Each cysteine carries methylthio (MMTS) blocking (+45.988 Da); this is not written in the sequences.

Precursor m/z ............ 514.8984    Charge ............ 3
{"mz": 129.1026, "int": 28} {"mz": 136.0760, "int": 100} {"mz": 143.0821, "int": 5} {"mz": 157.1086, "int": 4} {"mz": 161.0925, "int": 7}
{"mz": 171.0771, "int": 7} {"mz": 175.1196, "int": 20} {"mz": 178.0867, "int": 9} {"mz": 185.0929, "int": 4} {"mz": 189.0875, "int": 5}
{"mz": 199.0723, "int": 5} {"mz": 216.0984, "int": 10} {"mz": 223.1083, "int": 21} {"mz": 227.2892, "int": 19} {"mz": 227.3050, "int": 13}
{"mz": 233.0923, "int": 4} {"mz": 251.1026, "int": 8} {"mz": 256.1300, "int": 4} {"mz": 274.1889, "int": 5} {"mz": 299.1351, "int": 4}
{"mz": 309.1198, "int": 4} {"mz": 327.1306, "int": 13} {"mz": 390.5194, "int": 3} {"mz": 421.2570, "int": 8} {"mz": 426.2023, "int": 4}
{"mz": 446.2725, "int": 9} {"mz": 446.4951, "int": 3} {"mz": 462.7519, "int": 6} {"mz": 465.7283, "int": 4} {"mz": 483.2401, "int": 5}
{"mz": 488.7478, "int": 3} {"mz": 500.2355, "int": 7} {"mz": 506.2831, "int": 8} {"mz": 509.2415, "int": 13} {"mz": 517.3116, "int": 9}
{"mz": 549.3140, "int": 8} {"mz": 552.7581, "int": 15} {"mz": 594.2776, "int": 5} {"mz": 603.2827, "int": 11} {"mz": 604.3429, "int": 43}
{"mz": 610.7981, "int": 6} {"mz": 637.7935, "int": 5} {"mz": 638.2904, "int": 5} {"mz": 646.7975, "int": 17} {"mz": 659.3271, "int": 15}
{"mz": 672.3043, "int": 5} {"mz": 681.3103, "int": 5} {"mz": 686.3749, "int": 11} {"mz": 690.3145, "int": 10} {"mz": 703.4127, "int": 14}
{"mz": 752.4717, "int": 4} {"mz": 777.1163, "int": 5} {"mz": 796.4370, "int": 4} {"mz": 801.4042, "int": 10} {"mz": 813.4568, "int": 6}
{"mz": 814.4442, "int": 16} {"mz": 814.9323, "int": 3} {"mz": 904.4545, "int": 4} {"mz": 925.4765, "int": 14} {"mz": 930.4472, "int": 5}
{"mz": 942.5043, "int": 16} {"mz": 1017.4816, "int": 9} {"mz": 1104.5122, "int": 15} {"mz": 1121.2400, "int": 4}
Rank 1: YSSTSSEDHQFVR (confident)
Intensity explained: 51% | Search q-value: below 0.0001 | Residues the ladder does not order: none
Fragment assignments: 136.0760 = immonium Y, 157.1086 = y1-H2O, 161.0925 = ST-CO internal, 171.0771 = ST-H2O internal, 175.1196 = y1, 189.0875 = ST internal, 223.1083 = a2, 233.0923 = b2-H2O, 251.1026 = b2, 274.1889 = y2, 421.2570 = y3, 465.7283 = y7 2+, 500.2355 = y8-H2O 2+, 509.2415 = y8 2+, 549.3140 = y4, 552.7581 = y9 2+, 594.2776 = y10-H2O 2+, 603.2827 = y10 2+, 637.7935 = y11-H2O 2+, 638.2904 = y11-NH3 2+, 646.7975 = y11 2+, 681.3103 = y12-H2O 2+, 686.3749 = y5, 690.3145 = y12 2+, 801.4042 = y6, 930.4472 = y7, 1017.4816 = y8, 1104.5122 = y9

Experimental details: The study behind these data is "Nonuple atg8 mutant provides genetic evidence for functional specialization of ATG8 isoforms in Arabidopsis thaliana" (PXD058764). The sample was sourced from Arabidopsis thaliana. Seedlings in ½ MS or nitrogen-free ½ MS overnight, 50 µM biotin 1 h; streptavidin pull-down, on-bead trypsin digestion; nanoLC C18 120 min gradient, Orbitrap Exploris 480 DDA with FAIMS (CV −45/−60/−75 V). The proteins underwent trypsin digestion. Measured on Orbitrap Exploris 480 (HCD).